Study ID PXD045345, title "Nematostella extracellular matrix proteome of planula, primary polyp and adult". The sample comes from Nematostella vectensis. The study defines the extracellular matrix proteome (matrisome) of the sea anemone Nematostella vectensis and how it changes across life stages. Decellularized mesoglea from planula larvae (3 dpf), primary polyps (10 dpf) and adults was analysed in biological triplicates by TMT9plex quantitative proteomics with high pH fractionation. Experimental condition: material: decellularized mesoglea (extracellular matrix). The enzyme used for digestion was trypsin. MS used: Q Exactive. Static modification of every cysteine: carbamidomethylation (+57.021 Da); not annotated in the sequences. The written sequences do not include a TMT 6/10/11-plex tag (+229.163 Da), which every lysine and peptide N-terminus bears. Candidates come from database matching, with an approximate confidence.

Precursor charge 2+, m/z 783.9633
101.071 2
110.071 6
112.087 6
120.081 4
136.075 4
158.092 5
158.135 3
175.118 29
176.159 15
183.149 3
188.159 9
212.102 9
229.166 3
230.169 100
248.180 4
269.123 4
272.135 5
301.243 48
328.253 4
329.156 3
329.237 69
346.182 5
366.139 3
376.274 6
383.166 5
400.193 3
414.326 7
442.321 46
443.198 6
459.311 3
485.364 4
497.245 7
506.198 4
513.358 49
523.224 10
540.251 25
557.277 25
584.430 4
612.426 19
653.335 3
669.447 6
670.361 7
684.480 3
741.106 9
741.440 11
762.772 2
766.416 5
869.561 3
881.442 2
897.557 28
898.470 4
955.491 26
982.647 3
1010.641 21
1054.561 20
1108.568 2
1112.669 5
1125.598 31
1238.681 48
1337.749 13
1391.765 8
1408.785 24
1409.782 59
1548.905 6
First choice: VLAVGDLLPNGNR (99%)
PTMs: only the fixed ones; Theoretical neutral mass: 1565.9092 Da; Precursor error: +1.8 ppm; Backbone bonds with an ion: 9 of 12; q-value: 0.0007; From protein: Pyruvate carboxylase (NEMVEDRAFT_v1g178585, A7RIZ1); Species: Nematostella vectensis; Order taken from the database: D6-L7, P9-N10, G11-N12
Explained peaks: whole tag (230.169), b1 (329.237), b3 (513.358), y12 (1238.681), a1 (301.243), b2 (442.321), y11 (1125.598), y1 (175.118), b7 (897.557), y9 (955.491), y5-NH3 (540.251), y5 (557.277), b8 (1010.641), y10 (1054.561), b4 (612.426), PN internal (212.102), y6 (670.361), a2 (414.326), imm R-NH3 (112.087), b5 (669.447), y4-NH3 (443.198), PNGN internal (383.166), y1-NH3 (158.092), y7-NH3 (766.416), y2-NH3 (272.135), y3 (346.182), PNG internal (269.123), y8 (898.470), a4 (584.430), a3 (485.364), y6-NH3 (653.335), y3-NH3 (329.156), a8 (982.647), a7 (869.561), y11-NH3 (1108.568), y8-NH3 (881.442)